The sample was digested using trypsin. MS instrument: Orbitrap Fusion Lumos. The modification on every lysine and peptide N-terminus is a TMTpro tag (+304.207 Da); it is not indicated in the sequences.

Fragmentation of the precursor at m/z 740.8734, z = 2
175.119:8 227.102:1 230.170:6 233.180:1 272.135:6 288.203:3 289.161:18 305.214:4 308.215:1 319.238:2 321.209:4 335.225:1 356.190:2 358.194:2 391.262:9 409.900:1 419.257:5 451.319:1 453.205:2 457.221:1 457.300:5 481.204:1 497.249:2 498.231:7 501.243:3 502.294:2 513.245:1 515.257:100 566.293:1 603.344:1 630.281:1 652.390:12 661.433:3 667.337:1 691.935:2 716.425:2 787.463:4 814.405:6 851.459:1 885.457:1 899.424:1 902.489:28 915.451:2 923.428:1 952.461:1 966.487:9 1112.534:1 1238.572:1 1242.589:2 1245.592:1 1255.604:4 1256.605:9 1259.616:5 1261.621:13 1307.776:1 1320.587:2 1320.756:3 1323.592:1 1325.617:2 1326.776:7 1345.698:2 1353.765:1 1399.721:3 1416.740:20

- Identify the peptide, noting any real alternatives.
  NM[Oxidation]TLADPENR - almost certain, 99%

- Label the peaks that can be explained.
  y1: 175.119
int. PE: 227.102
y2-NH3: 272.135
y2: 289.161
intact tag: 305.214
a1: 391.262
b1: 419.257
y4-H2O: 497.249
y4-NH3: 498.231
b2-CH4SO: 502.294
y4: 515.257
b2: 566.293
b3-CH4SO: 603.344
y5: 630.281
b3: 667.337
b4-CH4SO: 716.425
b5-CH4SO: 787.463
y7: 814.405
b5: 851.459
b6-CH4SO: 902.489
y8: 915.451
b6: 966.487

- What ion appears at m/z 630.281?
  m/z 630.281 is due to y5, that is, the last 5 residues (DPENR), charge 1+.

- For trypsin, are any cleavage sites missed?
  It has none.